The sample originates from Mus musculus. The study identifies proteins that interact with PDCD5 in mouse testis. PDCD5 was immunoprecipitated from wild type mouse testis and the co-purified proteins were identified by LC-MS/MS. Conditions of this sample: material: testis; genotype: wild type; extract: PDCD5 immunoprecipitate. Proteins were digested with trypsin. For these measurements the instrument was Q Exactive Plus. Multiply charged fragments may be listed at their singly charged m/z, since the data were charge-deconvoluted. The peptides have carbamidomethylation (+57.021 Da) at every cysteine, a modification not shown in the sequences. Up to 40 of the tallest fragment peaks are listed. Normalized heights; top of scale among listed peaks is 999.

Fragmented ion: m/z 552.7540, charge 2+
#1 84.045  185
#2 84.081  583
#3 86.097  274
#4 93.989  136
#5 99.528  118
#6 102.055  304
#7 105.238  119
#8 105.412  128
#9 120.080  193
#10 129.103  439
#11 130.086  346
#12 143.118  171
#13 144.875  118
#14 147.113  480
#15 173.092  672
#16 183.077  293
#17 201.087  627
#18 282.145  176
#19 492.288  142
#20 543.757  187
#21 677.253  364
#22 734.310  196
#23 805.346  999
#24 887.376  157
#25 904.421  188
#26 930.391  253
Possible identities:
1. EAVAMESFAK and a sodium ion in place of a proton (+21.982 Da), position not fixed by the fragments, probability 40%
2. something unlisted, probability 60%
Neutral mass: 1103.493 Da
Identified fragments:
mz,ion
147.11,y1 +K
734.31,y6
805.35,y7 +A
904.42,y8 +V
201.09,b2 +EA
129.10,y1-H2O
130.09,y1-NH3
183.08,b2-H2O
282.15,b3-H2O
102.06,a1
173.09,a2
84.05,imm. E-H2O
84.08,imm. K-NH3
120.08,imm. F